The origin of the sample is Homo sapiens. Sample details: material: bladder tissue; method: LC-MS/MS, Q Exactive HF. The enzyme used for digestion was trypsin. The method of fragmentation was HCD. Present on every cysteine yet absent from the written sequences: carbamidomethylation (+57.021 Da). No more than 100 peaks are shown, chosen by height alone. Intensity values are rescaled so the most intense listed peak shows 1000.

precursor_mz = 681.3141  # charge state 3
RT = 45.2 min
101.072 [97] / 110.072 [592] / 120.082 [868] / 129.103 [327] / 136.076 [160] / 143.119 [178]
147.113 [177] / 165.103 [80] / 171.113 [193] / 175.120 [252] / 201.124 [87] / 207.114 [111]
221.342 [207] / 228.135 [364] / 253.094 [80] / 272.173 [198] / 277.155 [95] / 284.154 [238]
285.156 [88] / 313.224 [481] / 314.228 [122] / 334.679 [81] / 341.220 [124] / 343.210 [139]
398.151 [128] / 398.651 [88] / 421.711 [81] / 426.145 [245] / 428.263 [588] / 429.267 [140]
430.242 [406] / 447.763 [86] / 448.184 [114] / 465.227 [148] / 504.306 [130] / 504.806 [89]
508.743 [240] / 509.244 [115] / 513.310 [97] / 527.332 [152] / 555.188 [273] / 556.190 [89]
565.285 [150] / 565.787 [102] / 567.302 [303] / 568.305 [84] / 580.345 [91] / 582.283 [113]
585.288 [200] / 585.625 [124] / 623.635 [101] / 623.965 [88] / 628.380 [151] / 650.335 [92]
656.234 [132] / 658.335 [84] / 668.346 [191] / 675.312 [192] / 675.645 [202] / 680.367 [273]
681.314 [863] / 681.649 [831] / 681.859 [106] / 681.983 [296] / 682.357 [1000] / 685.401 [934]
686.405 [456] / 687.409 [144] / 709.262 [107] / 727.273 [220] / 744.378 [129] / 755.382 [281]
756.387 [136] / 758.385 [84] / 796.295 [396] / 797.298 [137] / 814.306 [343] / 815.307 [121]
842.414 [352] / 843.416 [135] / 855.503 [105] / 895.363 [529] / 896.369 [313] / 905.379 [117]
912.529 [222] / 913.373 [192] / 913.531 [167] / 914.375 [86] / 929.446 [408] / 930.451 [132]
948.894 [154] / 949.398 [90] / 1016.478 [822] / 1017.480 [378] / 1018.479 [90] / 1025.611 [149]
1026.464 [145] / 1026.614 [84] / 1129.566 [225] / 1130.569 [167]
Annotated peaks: 175.120 y1 +R; 272.173 y2 +P; 343.210 y3 +A; 430.242 y4 +S; 567.302 y5 +H; 284.154 y5^2+; 668.346 y6 +T; 334.679 y6^2+; 755.382 y7 +S; 842.414 y8 +S; 421.711 y8^2+; 929.446 y9 +S; 465.227 y9^2+; 1016.478 y10 +S; 508.743 y10^2+; 1129.566 y11 +L; 565.285 y11^2+; 658.335 y13^2+ +SV; 744.378 y15^2+ +TA; 585.288 y17^3+ +HE; 623.635 y18^3+ +D; 426.145 b3 +(ac)-MDH; 555.188 b4 +E; 656.234 b5 +T; 727.273 b6 +A; 814.306 b7 +S; 913.373 b8 +V; 1026.464 b9 +L; 207.114 y4-NH3^2+; 650.335 y6-H2O; 709.262 b6-H2O; 796.295 b7-H2O; 895.363 b8-H2O; 448.184 b8-H2O^2+; 398.151 a3; 675.312 precursor-H2O^3+; 681.314 precursor^3+; 201.124 internal LS; 253.094 internal DH; 110.072 imm. H; 509.244 y10^2+ M+1; 556.190 b4 M+1; 565.787 y11^2+ M+1; 568.305 y5 M+1; 585.625 y17^3+ M+1; 623.965 y18^3+ M+1; 675.645 precursor-H2O^3+ M+1; 681.649 precursor^3+ M+1; 681.983 precursor^3+ M+2; 756.387 y7 M+1; 797.298 b7-H2O M+1; 815.307 b7 M+1; 843.416 y8 M+1; 896.369 b8-H2O M+1; 914.375 b8 M+1; 930.451 y9 M+1; 1017.480 y10 M+1; 1018.479 y10 M+2; 1130.569 y11 M+1
Best hit: (ac)-MDHETASVLSSSSTHSAPR
Conf.: 99%
Matched intensity: 59% | Backbone bonds with an ion: 18 of 18 | Protein match: Adenomatous polyposis coli protein (APC, P25054) | Residues: 284-302